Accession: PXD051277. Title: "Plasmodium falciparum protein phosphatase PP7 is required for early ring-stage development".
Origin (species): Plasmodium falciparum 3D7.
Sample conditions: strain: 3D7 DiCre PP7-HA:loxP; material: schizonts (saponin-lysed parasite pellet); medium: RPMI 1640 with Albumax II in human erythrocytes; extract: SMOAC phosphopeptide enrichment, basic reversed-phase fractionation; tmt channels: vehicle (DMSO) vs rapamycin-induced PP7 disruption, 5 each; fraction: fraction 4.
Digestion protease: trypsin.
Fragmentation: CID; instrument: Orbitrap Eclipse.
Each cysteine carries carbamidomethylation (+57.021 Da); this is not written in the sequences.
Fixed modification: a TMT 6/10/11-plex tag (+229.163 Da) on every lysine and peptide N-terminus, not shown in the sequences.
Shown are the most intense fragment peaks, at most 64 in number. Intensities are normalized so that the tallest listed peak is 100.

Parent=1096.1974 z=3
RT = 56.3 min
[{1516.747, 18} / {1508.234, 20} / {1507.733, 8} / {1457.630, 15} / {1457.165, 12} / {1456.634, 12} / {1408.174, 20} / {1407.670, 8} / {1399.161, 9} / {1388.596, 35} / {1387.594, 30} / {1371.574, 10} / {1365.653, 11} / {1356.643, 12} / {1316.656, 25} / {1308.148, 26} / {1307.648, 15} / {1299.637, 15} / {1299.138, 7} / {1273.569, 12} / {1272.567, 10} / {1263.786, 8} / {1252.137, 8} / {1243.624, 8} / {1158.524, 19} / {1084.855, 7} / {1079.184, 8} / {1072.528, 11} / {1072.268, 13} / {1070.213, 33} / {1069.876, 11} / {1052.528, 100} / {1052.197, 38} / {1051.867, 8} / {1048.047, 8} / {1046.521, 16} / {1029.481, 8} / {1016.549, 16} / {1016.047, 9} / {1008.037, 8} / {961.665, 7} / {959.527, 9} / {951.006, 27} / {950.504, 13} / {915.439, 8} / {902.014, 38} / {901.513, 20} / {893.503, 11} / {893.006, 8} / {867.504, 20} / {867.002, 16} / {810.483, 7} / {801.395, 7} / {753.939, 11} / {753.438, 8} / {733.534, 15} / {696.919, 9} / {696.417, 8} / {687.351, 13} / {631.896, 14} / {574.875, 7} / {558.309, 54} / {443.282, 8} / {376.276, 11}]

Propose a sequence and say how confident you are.
1. NVDENNNENDS[Phospho]NLNENSTNLKK (confident, 98%)

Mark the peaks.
[(558.309, "b3+"), (902.014, "y12-H3PO4++ M+1"), (1388.596, "b10+ M+1"), (1387.594, "b10+"), (951.006, "y12++ M+1"), (867.504, "y11++ M+1"), (901.513, "y12-H3PO4++"), (1158.524, "b8+"), (867.002, "y11++"), (1016.549, "y14-H3PO4++ M+1"), (733.534, "y2+"), (631.896, "y7++"), (687.351, "b4+"), (950.504, "y12++"), (1273.569, "b9+ M+1"), (1356.643, "y19-NH3++"), (376.276, "y1+"), (753.939, "y9++ M+1"), (1272.567, "b9+"), (1016.047, "y14-H3PO4++"), (696.919, "y8++ M+1"), (443.282, "b2+"), (753.438, "y9++"), (696.417, "y8++"), (1029.481, "b7+"), (915.439, "b6+"), (574.875, "y6++"), (801.395, "b5+")]

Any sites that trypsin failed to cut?
1; cleavage was missed after K21.

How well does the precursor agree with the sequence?
The theoretical value, m/z 1096.1979, yields a relative error of -0.5 ppm.